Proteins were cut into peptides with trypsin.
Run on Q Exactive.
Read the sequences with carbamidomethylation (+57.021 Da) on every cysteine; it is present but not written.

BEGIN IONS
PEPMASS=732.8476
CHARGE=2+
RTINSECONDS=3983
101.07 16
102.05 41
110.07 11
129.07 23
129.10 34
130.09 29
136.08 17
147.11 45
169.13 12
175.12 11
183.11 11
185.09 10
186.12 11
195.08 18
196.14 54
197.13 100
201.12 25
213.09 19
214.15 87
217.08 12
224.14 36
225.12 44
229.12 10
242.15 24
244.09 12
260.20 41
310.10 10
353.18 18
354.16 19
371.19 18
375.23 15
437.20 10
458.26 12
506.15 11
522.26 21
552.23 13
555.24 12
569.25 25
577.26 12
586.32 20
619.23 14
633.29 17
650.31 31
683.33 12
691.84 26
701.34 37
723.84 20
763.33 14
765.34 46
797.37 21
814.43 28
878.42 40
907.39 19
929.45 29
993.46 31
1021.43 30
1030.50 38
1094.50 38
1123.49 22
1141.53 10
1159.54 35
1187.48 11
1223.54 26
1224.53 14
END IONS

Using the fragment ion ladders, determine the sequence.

The neutral mass of the precursor (m/z 732.8476, 2+) is 1463.681 Da.

y series, read from the C-terminus, starting from water plus a proton (19.018):
y1 147.11: +128.09 = K
y2 260.20: +113.09 = L/I
y3 375.23: +115.03 = D
y4 522.26: +147.03 = M(+15.99)
y5 650.31: +128.05 = Q
y6 765.34: +115.03 = D
y7 878.42: +113.08 = L/I
y8 993.46: +115.04 = D
y9 1094.50: +101.04 = T
y10 1223.54: +129.04 = E
From the final y ion to the whole peptide (MH+): 241.15 = tentatively L/I + Q, order unknown

With a proton (1.007) as the starting point, the b ladder from the N-terminus reads:
b2 242.15: +241.14 = tentatively L/I + Q, order unknown
b3 371.19: +129.04 = E

So far the sequence reads [241.14 Da]ETDLDQM[+15.9949]DLK, with masses in place of the unread parts. Each L may be isoleucine.

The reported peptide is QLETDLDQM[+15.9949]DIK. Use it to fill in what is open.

QL accounts for the 241.14 gap (calc. 241.143).
Peptide mass: 1463.681 Da (calculated).

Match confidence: 99%
Assigned peaks: {"147.11": "y1", "260.20": "y2", "375.23": "y3", "522.26": "y4", "650.31": "y5", "765.34": "y6", "878.42": "y7", "993.46": "y8", "1094.50": "y9", "1223.54": "y10", "242.15": "b2", "371.19": "b3", "129.10": "y1-H2O", "130.09": "y1-NH3", "458.26": "y4-CH4SO", "586.32": "y5-CH4SO", "633.29": "y5-NH3", "701.34": "y6-CH4SO", "814.43": "y7-CH4SO", "929.45": "y8-CH4SO", "1030.50": "y9-CH4SO", "1159.54": "y10-CH4SO", "224.14": "b2-H2O", "225.12": "b2-NH3", "353.18": "b3-H2O", "354.16": "b3-NH3", "569.25": "b5-H2O", "797.37": "b7-H2O", "1187.48": "b10-H2O", "101.07": "a1", "214.15": "a2", "723.84": "prec-H2O^2+", "201.12": "internal DL-CO", "217.08": "internal TD", "229.12": "internal DL", "244.09": "internal DQ", "506.15": "internal DQM[+15.9949]D", "102.05": "immonium E"}